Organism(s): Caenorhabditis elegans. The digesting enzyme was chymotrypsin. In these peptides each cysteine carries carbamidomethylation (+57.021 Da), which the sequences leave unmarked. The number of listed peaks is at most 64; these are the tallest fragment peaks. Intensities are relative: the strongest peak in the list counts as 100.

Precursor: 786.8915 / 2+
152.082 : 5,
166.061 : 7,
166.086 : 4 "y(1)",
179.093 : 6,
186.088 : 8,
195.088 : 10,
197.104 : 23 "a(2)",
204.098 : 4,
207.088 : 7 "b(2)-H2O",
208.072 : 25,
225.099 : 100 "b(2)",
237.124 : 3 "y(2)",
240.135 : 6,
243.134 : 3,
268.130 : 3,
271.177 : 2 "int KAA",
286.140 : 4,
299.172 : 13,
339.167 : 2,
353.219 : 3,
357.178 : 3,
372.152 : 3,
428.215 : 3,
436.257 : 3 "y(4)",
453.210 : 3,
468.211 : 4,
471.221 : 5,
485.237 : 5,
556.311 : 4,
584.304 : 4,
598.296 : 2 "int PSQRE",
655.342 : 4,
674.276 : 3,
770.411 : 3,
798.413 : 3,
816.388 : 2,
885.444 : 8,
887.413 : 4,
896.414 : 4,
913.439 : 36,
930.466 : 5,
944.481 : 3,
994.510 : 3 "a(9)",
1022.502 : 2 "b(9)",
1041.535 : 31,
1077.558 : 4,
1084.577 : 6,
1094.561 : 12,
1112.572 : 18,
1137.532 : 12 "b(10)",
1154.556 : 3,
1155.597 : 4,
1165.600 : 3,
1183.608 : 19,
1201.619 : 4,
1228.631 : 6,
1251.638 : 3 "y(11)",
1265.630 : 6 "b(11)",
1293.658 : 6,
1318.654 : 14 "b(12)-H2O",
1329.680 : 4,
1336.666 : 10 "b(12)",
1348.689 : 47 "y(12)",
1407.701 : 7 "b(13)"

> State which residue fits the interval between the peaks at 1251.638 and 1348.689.
The spacing of 97.051 matches proline (P), whose residue mass is 97.053.

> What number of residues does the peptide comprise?
It has 14 residues.

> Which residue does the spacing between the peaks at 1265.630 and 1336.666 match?
Taking the difference yields 71.036, in agreement with alanine (A), residue mass 71.037.

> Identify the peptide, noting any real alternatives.
SHPSQRESLDKAAF
Confidence: 99%

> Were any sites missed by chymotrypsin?
The enzyme failed to cut after L9, giving a count of 1.

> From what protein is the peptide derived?
Acetyl-CoA hydrolase (acer-1, Q18599), residues 448 to 461.

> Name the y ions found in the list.
y1, y2, y4, y11 and y12.

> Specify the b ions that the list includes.
b2, b9, b10, b11, b12 and b13.